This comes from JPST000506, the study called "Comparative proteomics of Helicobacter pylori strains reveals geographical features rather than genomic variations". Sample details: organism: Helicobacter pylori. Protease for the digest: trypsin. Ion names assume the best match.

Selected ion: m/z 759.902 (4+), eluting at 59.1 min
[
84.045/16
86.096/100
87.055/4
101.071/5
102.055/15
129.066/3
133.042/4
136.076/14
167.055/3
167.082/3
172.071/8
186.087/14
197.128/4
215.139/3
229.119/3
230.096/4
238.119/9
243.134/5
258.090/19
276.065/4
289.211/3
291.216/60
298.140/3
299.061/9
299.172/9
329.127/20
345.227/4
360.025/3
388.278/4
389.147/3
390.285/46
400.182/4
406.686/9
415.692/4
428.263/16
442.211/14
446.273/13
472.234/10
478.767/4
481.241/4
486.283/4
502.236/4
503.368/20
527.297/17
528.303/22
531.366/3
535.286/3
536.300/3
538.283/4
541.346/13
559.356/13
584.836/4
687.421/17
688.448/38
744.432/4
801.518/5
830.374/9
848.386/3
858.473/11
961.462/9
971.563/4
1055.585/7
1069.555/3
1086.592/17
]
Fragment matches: y1 (291.216), y2 (390.285), y3 (503.368), y5 (688.448), y6 (801.518), b2 (345.227), b3 (446.273), b4 (559.356), b5 (687.421), b6 (744.432), b7 (858.473), b8 (971.563), b9 (1086.592), b3-18 (428.263), b4-18 (541.346), b9-17 (1069.555), a4 (531.366), internal-GN (172.071), internal-QG (186.087), internal-TL-18 (197.128), internal-TL (215.139), internal-LD (229.119), internal-PC[+57.0215]-28 (230.096), internal-EI (243.134), internal-PC[+57.0215] (258.090), internal-LQG (299.172), internal-PC[+57.0215]A (329.127), internal-GNLD (400.182), internal-PC[+57.0215]AL (442.211), immonium E-18 (84.045), immonium L/I (86.096), immonium N (87.055), immonium Q (101.071), immonium E (102.055), immonium C(cam) (133.042), immonium Y (136.076)
Putative IDs:
#1 [+144.1021]-TVTLQGNLDPC[+57.0215]ALYASEEEIGQLVK[+144.1021] [99%]
Molecular formula: C127[13C]6H218N32[15N]2O44S; Backbone bonds with an ion: 13 of 24; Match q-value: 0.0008; Precursor neutral mass: 3035.579 Da